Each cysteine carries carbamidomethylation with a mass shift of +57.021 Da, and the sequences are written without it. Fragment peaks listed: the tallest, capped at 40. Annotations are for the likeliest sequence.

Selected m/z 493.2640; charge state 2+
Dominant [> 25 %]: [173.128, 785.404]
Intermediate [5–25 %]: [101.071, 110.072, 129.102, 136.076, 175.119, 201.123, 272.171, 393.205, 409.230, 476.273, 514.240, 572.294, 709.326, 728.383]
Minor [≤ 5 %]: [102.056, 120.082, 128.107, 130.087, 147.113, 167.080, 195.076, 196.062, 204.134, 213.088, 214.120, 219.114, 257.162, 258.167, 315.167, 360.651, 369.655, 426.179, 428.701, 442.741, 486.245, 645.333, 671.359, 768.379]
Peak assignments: Imm-H at 110.072, Imm-Y at 136.076, a2 at 173.128, y1 at 175.119, b2 at 201.123, internal VGG at 214.120, y2 at 272.171, b4 at 315.167, y7++ at 393.205, y3 at 409.230, y8++ at 442.741, y4 at 572.294, y5 at 671.359, y6 at 728.383, y7-NH3 at 768.379, y7 at 785.404
ID: TVGGVYHPR
Confidence in the match: 99%
PTMs: none
Formula: C44H68N14O12
Calculated monoisotopic mass: 984.5141 Da
Precursor error: -0.7 ppm
Bond coverage: 8 of 8
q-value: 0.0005
Protein match: Glutathione S-transferase 3, mitochondrial (Mgst3, Q9CPU4)
Measured neutral mass: 984.513 Da
Cleavage: one end was not made by the enzyme
Order taken from the database: none

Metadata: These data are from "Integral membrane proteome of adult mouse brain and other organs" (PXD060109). This one is from Mus musculus. The sample: genotype: wild type; material: heart; extract: integral membrane fraction (carbonate-extracted); time: adult. Protease for the digest: trypsin.